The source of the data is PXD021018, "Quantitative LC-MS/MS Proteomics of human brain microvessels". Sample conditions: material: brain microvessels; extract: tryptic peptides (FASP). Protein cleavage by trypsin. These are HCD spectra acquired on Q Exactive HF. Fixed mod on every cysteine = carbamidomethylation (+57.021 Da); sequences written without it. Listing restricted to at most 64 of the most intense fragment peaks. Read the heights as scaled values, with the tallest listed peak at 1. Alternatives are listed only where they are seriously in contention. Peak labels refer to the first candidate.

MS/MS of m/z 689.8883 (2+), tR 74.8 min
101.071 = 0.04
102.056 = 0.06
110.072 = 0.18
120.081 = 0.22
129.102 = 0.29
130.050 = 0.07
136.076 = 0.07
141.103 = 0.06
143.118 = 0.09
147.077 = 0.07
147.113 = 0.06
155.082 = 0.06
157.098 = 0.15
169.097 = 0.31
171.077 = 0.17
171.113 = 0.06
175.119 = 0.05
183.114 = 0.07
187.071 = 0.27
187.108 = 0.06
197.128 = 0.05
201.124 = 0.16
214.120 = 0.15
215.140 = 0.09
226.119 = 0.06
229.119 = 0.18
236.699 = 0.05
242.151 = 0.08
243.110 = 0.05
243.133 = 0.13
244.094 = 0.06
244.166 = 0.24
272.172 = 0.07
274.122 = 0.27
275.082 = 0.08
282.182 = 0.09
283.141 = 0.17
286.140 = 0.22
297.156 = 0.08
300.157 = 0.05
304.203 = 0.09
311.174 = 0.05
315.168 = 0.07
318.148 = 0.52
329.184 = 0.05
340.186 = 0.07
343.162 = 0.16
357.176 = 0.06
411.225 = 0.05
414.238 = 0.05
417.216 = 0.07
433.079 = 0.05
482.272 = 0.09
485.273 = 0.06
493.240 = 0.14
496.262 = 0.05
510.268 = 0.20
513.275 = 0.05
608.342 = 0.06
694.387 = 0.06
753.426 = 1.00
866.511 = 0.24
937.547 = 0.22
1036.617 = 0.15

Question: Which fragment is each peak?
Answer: 753.426 y8; 129.102 a2; 244.166 y2; 866.511 y9; 286.140 int. VGE; 937.547 y10; 510.268 int. PGQGGL; 283.141 int. PGQ; 343.162 b4; 214.120 b3; 157.098 b2; 1036.617 y11; 282.182 int. ALP; 315.168 a4; 102.056 imm E; 608.342 b7-H2O; 357.176 int. GEVA; 147.113 y1; 243.110 int. GQG; 300.157 int. EVA; 101.071 imm Q

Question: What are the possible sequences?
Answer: GVGEVALPGQGGLPK, probability 99%

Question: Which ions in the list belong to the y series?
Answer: y1, y2, y8, y9, y10 and y11.

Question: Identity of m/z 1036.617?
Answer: The peak at m/z 1036.617 is assigned to y11, which represents the last 11 residues (VALPGQGGLPK), charge 1+.

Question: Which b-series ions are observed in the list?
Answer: b2, b3 and b4.

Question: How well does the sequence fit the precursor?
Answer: We calculate m/z 689.8881, so the error is +0.3 ppm.